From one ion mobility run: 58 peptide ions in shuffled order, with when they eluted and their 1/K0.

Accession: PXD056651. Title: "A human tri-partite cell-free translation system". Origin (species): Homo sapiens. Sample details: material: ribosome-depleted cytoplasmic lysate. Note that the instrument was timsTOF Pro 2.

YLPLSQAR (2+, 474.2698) RT 40.8 min; 1/K0 = 0.809
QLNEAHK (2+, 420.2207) RT 5.7 min; 1/K0 = 0.753
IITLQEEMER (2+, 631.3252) RT 58.4 min; 1/K0 = 0.954
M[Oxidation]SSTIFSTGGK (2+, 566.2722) RT 34.4 min; 1/K0 = 0.851
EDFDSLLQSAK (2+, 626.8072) RT 71.7 min; 1/K0 = 0.956
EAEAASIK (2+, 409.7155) RT 12.8 min; 1/K0 = 0.729
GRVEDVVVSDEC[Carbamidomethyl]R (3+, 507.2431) RT 30.6 min; 1/K0 = 0.751
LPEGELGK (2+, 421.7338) RT 32.5 min; 1/K0 = 0.769
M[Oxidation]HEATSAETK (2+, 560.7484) RT 5.7 min; 1/K0 = 0.837
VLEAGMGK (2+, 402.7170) RT 17.0 min; 1/K0 = 0.729
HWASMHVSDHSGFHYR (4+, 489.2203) RT 33.0 min; 1/K0 = 0.775
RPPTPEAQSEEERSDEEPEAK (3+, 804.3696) RT 18.4 min; 1/K0 = 0.951
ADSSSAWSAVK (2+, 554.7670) RT 33.6 min; 1/K0 = 0.842
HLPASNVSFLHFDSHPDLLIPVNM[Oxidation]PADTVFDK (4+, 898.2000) RT 98.9 min; 1/K0 = 1.021
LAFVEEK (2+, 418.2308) RT 40.9 min; 1/K0 = 0.778
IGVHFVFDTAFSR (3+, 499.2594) RT 83.4 min; 1/K0 = 0.773
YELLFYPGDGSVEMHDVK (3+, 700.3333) RT 82.6 min; 1/K0 = 0.969
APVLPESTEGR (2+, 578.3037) RT 35.0 min; 1/K0 = 0.879
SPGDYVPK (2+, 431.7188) RT 27.4 min; 1/K0 = 0.780
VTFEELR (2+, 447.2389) RT 47.5 min; 1/K0 = 0.801
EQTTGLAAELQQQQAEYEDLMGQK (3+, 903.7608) RT 89.8 min; 1/K0 = 1.038
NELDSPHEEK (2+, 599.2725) RT 11.4 min; 1/K0 = 0.896
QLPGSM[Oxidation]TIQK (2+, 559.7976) RT 28.1 min; 1/K0 = 0.883
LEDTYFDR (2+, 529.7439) RT 43.0 min; 1/K0 = 0.858
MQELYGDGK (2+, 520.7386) RT 26.5 min; 1/K0 = 0.861
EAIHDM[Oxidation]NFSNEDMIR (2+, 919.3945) RT 46.4 min; 1/K0 = 1.087
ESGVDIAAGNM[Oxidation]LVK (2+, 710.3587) RT 55.9 min; 1/K0 = 0.982
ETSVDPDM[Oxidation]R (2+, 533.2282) RT 14.5 min; 1/K0 = 0.818
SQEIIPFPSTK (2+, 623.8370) RT 69.4 min; 1/K0 = 0.926
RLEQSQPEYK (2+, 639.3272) RT 13.8 min; 1/K0 = 0.907
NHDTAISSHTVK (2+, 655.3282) RT 9.8 min; 1/K0 = 0.978
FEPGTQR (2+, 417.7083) RT 14.3 min; 1/K0 = 0.763
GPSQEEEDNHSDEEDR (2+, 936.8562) RT 9.2 min; 1/K0 = 1.118
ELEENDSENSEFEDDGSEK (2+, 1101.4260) RT 33.7 min; 1/K0 = 1.144
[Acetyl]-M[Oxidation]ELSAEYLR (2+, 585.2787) RT 70.8 min; 1/K0 = 0.924
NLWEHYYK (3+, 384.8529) RT 44.5 min; 1/K0 = 0.700
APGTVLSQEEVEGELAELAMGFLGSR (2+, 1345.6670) RT 105.7 min; 1/K0 = 1.343
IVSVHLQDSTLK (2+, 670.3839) RT 47.1 min; 1/K0 = 0.980
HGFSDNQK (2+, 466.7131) RT 8.8 min; 1/K0 = 0.800
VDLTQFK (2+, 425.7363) RT 49.8 min; 1/K0 = 0.761
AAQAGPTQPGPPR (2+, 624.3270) RT 19.8 min; 1/K0 = 0.892
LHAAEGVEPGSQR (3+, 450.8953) RT 17.3 min; 1/K0 = 0.735
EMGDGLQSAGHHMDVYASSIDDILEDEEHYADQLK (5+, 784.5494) RT 99.1 min; 1/K0 = 0.973
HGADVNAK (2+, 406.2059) RT 3.9 min; 1/K0 = 0.767
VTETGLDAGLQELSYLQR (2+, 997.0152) RT 92.7 min; 1/K0 = 1.150
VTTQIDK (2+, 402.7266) RT 14.0 min; 1/K0 = 0.731
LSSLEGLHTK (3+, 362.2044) RT 30.0 min; 1/K0 = 0.713
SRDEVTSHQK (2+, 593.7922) RT 5.5 min; 1/K0 = 0.861
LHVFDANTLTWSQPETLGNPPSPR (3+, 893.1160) RT 84.4 min; 1/K0 = 1.070
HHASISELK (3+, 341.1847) RT 12.5 min; 1/K0 = 0.721
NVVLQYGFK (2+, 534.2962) RT 61.4 min; 1/K0 = 0.836
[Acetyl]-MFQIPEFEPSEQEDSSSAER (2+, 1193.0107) RT 104.7 min; 1/K0 = 1.216
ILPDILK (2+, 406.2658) RT 69.2 min; 1/K0 = 0.801
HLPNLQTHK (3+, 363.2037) RT 16.9 min; 1/K0 = 0.690
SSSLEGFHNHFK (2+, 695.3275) RT 27.9 min; 1/K0 = 0.988
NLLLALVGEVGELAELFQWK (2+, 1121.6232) RT 107.6 min; 1/K0 = 1.253
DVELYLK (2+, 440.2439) RT 59.8 min; 1/K0 = 0.789
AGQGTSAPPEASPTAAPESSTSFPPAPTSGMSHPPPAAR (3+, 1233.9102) RT 62.2 min; 1/K0 = 1.133